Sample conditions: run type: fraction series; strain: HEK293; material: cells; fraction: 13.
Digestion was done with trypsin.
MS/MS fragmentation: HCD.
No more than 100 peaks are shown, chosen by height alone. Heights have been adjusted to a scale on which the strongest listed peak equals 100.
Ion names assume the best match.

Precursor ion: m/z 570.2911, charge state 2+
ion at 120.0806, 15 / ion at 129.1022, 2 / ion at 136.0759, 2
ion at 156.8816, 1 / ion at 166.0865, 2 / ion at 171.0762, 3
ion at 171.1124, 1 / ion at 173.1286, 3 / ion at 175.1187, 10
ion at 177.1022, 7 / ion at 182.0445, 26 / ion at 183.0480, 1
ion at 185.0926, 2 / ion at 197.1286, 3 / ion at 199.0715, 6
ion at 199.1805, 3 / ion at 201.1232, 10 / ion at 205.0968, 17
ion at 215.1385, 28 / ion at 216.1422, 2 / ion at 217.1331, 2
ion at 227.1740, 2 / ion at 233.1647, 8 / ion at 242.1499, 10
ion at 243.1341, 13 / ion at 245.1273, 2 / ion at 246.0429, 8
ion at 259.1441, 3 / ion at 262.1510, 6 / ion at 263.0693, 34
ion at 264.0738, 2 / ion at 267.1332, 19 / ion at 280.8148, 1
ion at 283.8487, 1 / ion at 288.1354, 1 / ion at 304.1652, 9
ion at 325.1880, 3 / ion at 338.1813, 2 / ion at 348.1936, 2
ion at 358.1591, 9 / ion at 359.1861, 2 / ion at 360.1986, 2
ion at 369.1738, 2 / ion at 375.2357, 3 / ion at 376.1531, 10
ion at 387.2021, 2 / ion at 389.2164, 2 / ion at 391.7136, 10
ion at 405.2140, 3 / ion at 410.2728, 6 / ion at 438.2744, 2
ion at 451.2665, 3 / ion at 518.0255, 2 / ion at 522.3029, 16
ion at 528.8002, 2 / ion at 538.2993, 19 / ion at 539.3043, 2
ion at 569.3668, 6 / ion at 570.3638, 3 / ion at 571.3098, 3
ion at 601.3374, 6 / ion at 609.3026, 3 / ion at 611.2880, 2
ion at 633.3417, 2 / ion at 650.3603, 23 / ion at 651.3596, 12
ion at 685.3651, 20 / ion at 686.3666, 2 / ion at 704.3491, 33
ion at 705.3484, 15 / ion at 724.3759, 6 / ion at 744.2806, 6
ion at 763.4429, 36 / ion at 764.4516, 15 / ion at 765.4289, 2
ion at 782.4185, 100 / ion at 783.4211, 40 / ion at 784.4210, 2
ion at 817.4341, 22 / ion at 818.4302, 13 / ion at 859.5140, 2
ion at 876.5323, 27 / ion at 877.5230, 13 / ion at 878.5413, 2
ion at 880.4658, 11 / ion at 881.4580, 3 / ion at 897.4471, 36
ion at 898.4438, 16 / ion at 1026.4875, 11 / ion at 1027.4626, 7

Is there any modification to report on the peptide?
Yes. To be listed: deamidation on Q2.

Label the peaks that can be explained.
Imm-F 120.0806
Imm-Y 136.0759
y_1+ 175.1187
a_2+ 215.1385
a_2+ isotope 216.1422
b_2+ 243.1341
y_2+ 338.1813
internal-FSL 348.1936
b_3+ 358.1591
y_6++ 391.7136
y_3+ 451.2665
y_4+ 538.2993
y_4+ isotope 539.3043
y_5+ 685.3651
y_5+ isotope 686.3666
y_6+ 782.4185
y_6+ isotope 783.4211
y_6+ 2nd isotope 784.4210
y_7+ 897.4471
y_7+ isotope 898.4438
y_8+ 1026.4875

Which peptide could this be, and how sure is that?
LQ(deam)DPFSLYR, high, 99%